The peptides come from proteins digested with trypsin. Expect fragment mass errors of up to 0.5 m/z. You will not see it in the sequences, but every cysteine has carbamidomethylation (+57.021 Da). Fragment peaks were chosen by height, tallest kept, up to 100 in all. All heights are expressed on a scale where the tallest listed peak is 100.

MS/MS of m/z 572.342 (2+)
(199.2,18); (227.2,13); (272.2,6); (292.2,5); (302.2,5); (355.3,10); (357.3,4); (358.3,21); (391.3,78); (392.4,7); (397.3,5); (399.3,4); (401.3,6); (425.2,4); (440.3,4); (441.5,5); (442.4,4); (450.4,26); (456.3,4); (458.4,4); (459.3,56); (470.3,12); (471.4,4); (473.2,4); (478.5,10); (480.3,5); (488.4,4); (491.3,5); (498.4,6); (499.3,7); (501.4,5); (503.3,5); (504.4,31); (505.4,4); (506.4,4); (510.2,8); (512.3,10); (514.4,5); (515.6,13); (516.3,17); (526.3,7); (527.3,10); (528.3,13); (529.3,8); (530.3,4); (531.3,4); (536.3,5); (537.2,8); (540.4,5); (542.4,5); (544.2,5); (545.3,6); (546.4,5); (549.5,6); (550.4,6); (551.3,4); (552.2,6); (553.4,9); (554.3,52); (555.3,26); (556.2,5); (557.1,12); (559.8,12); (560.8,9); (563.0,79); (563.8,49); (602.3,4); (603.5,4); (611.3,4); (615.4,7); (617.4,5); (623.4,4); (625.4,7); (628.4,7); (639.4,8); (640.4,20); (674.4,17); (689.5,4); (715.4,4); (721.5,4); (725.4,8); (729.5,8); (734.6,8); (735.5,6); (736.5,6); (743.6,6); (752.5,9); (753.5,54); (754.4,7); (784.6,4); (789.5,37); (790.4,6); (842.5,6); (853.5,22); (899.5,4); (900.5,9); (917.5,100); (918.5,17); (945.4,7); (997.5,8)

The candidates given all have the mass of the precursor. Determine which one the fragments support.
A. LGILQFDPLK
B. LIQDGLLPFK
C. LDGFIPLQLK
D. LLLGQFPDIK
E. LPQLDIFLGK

LIQDGLLPFK, option B.

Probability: 99%
Labelled peaks: y8 (917.5), p-H2O²⁺ (563.0), y3 (391.3), y8²⁺ (459.3), b7 (753.5), y7 (789.5), y4 (504.4), y8-H2O²⁺ (450.4), b6 (640.4), a2 (199.2), y6 (674.4), y8+i (918.5), b2 (227.2), b4 (470.3), b5 (527.3), b3 (355.3), y8-NH3 (900.5), a7 (725.4), b9 (997.5), b5-NH3 (510.2), y3+i (392.4), b7+i (754.4), y7+i (790.4), b7-NH3 (736.5), y5 (617.4), y4+i (505.4), b6-NH3 (623.4), b4+i (471.4)